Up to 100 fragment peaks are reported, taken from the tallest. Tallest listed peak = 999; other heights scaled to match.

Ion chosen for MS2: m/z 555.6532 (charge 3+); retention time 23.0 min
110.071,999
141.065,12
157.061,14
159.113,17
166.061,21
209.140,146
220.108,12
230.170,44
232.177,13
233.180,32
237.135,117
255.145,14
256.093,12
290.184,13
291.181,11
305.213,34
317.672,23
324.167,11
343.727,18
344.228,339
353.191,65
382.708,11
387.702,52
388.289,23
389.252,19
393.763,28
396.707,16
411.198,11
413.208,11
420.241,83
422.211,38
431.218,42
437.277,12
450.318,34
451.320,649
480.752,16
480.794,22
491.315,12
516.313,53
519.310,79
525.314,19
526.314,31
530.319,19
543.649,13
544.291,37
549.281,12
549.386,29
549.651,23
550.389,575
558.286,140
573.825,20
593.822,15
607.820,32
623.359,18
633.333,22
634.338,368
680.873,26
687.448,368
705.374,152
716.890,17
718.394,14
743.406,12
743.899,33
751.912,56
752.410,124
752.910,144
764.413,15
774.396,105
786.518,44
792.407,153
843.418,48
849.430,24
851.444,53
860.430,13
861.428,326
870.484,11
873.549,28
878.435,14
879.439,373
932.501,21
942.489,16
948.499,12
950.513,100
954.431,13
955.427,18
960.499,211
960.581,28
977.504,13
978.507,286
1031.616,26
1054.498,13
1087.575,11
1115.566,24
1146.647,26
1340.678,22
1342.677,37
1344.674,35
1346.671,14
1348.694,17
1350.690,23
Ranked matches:
1. [TMTpro]-DVDASSVHVK[TMTpro] (confident, 99%)
Formula: C60[13C]14H123N15[15N]4O23 | Theoretical neutral mass: 1663.9390 Da | Explained intensity: 80% | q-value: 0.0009 | Protein match: Propionyl-CoA carboxylase alpha chain, mitochondrial (Pcca, Q91ZA3) | Measured neutral mass: 1663.938 Da | Termini: one end was not made by the enzyme | Residues the ladder does not order: none
Peak annotations:
110.071: Imm-H
451.320: y1
550.389: y2
879.439: b6
634.338: b3
687.448: y3
344.228: y3 2+
861.428: b6-H2O
978.507: b7
960.499: b7-H2O
792.407: b5
705.374: b4
209.140: internal VH-CO
558.286: b8 2+
237.135: internal VH
774.396: b5-H2O
950.513: a7
420.241: b1
519.310: b2
851.444: a6
516.313: y7 2+
786.518: y4
305.213: whole tag
607.820: b9 2+
873.549: y5
960.581: y6
393.763: y4 2+
1031.616: y7
1146.647: y8
1115.566: b8
549.651: prec-H2O 3+
480.794: y6 2+
573.825: y8 2+
623.359: y9 2+
764.413: a5
437.277: y5 2+
491.315: a2
549.281: b8-H2O 2+
411.198: internal SSVH
1087.575: a8
324.167: internal SVH

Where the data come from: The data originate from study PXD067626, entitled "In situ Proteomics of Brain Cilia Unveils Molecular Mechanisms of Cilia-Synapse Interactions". The sample material stems from Mus musculus. The digestion used trypsin. Peptides were fragmented with HCD.